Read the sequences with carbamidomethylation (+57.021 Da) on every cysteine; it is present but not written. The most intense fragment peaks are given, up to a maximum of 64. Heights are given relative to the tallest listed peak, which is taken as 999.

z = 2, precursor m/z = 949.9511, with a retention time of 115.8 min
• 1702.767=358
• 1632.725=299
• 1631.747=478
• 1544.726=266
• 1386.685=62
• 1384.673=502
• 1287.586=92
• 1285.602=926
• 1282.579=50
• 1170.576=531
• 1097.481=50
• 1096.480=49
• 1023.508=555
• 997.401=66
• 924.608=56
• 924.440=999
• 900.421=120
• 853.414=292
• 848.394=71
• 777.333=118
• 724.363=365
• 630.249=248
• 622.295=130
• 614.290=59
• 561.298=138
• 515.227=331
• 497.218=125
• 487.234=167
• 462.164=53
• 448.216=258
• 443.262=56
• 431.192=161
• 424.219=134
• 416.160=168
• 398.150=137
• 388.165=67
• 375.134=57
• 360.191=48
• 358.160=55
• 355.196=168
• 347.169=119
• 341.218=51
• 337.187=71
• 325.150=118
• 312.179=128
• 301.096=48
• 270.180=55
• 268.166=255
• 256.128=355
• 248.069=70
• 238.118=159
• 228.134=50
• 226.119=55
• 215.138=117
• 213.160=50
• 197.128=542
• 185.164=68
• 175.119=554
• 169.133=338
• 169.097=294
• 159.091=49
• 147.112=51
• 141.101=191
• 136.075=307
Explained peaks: y8 = 924.440, y11 = 1285.602, y9 = 1023.508, y1 = 175.119, b2 = 197.128, y10 = 1170.576, y12 = 1384.673, y14 = 1631.747, y6 = 724.363, y15 = 1702.767, PAS internal = 256.128, a2 = 169.133, b5 = 515.227, immonium Y = 136.075, PA internal = 169.097, y7 = 853.414, y4 = 448.216, b3 = 268.166, PA-CO internal = 141.101, b4 = 355.196, PASC internal = 416.160, a5 = 487.234, y4-NH3 = 431.192, PAS-H2O internal = 238.118, y5 = 561.298, b5-H2O = 497.218, y16++ = 900.421, y3 = 347.169, IT internal = 215.138, b4-H2O = 337.187, SC internal = 248.069, b6 = 614.290, CVD internal = 375.134, SCVD internal = 462.164
ID: VPASCVDFVAEYITGDR (99%)
PTMs: only the fixed ones; Molecular formula: C83H127N21O28S; Theoretical neutral mass: 1897.8880 Da; Precursor error: -0.2 ppm; Bonds covered: 15 of 16; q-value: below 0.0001; Protein match: Acid phosphatase (LOC100776063, I1KJR7); Organism: Glycine max; Precursor neutral mass: 1897.888 Da

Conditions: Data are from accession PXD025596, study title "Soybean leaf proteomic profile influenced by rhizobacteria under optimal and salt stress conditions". The sample originates from Glycine max. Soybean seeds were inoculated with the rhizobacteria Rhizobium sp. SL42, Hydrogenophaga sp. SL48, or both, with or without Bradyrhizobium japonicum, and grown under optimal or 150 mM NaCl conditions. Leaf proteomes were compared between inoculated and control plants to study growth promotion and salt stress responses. Leaf protein extracted with a plant total protein kit after methanol/acetone washes, tryptic digestion, shotgun LC-MS/MS on Orbitrap, Mascot search against soybean RefSeq. The sample: material: leaf; setting: growth chamber, vermiculite; time: 28 days after planting. enzyme=trypsin. Instrument | Q Exactive HF.